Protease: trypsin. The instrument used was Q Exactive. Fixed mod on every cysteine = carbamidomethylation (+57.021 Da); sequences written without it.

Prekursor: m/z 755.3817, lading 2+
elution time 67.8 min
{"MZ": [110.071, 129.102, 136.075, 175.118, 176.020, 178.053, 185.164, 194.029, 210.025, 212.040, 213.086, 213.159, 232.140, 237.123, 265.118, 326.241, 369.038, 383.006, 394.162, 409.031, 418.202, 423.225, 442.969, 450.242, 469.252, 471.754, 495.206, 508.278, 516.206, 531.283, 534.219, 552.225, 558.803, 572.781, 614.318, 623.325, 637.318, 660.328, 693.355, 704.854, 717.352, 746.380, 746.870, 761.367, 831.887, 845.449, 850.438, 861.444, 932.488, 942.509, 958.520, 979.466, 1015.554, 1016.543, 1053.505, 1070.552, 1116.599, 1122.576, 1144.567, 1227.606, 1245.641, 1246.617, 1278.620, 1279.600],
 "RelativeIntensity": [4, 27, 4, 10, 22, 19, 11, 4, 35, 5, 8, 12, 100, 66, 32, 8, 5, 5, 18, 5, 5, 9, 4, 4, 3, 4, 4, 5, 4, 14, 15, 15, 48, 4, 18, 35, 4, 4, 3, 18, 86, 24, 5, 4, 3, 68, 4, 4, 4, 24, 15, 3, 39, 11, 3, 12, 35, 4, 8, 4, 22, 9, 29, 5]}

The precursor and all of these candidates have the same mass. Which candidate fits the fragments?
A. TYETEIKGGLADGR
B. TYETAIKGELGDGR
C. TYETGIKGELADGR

C - TYETGIKGELADGR. Matched b and y ion counts: 16 for A, 13 for B and 23 for C.

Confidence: 0.99
Matched peaks: imm Y = 136.075, y1 = 175.118, y2 = 232.140, a2 = 237.123, b2 = 265.118, b3 = 394.162, y4 = 418.202, y8++ = 423.225, b4 = 495.206, y10++ = 508.278, y5 = 531.283, b5-H2O = 534.219, b5 = 552.225, y11++ = 558.803, y12-H2O++ = 614.318, y12++ = 623.325, y6 = 660.328, y13++ = 704.854, y7 = 717.352, prec-H2O++ = 746.380, prec-NH3++ = 746.870, y8 = 845.449, b8 = 850.438, y9 = 958.520, b9 = 979.466, y10 = 1015.554, y11 = 1116.599, y12 = 1245.641, b12 = 1278.620